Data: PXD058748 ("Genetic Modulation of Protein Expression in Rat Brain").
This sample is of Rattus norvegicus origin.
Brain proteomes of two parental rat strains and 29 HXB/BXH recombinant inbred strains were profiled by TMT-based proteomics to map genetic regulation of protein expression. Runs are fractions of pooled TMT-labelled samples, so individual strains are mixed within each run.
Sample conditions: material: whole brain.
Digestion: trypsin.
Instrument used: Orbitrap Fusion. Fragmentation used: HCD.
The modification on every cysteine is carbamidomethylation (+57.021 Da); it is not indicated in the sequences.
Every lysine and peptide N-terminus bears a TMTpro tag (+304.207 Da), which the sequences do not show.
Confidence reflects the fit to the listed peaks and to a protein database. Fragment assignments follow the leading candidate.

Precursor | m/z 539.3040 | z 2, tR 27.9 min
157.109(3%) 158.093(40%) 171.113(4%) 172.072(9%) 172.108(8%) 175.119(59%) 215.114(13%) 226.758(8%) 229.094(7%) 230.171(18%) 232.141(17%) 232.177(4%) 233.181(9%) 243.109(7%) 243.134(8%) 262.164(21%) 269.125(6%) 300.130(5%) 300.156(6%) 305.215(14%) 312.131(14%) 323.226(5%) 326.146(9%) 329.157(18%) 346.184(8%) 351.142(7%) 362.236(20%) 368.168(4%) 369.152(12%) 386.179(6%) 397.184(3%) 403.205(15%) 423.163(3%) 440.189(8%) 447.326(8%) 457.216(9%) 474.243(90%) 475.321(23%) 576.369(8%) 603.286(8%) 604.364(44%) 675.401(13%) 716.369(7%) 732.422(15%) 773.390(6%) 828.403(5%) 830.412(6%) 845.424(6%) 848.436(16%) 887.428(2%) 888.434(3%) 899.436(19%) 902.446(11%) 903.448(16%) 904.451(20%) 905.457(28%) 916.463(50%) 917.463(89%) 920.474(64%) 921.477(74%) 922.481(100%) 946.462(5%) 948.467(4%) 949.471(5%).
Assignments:
- y1, 175.119
- y2, 232.141
- y3, 346.184
- y4, 403.205
- y5, 474.243
- y6, 603.286
- y7, 716.369
- b1, 362.236
- b2, 475.321
- b3, 604.364
- b4, 675.401
- b5, 732.422
- y1-18, 157.109
- y1-17, 158.093
- y2-17, 215.114
- y3-17, 329.157
- y4-17, 386.179
- y5-17, 457.216
- a2, 447.326
- a3, 576.369
- GNG internal, 229.094
- AGN internal, 243.109
- AGNG internal, 300.130
- tag ion, 305.215
Call: GLEAGNGR (confident)
Modifications: only the fixed ones
Calculated monoisotopic mass: 1076.5899 Da
Matched intensity: 40%
Cleavages seen: 7 of 7
Species: Rattus norvegicus